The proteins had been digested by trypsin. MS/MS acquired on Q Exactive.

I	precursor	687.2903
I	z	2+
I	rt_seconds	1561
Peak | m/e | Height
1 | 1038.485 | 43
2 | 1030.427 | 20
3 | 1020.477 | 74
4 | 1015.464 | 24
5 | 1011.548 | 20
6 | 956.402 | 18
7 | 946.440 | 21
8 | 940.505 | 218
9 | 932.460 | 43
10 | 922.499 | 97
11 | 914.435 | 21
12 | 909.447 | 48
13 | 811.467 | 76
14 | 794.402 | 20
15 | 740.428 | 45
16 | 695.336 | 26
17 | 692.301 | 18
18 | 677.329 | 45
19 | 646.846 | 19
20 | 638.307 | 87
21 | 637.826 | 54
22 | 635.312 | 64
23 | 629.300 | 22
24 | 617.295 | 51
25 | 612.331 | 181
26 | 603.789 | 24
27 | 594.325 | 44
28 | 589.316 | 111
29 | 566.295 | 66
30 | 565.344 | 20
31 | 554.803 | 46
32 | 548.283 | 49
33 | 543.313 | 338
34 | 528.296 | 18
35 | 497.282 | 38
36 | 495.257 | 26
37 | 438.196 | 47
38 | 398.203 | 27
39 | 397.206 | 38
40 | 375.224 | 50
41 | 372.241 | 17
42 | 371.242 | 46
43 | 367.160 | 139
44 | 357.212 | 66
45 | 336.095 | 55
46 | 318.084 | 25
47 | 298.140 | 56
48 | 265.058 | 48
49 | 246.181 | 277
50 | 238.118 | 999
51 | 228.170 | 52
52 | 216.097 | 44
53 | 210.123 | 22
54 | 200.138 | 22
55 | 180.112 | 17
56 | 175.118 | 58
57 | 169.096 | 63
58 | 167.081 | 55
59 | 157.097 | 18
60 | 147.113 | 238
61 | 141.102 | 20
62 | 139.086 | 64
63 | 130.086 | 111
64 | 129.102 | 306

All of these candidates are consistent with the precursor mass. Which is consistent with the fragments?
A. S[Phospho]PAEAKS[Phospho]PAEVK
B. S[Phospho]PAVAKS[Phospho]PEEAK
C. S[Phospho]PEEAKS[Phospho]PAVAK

Option A.

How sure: almost certain
Explained peaks:
129.102 → y1-H2O
130.086 → y1-NH3
141.102 → int PA-CO
147.113 → y1
167.081 → b2-H3PO4
169.096 → int PA
200.138 → int AK
228.170 → y2-H2O
238.118 → b3-H3PO4
246.181 → y2
265.058 → b2
298.140 → int PAE
318.084 → b3-H2O
336.095 → b3
357.212 → y3-H2O
367.160 → b4-H3PO4
375.224 → y3
397.206 → int PAEV
438.196 → b5-H3PO4
543.313 → y5
554.803 → y11-H3PO4²⁺
566.295 → b6-H3PO4
603.789 → y11²⁺
612.331 → y6-H3PO4
638.307 → precursor-H3PO4²⁺
692.301 → y6-H2O
740.428 → y7-H3PO4
811.467 → y8-H3PO4
909.447 → y8
940.505 → y9-H3PO4
1011.548 → y10-H3PO4
1020.477 → y9-H2O
1030.427 → b10-H3PO4
1038.485 → y9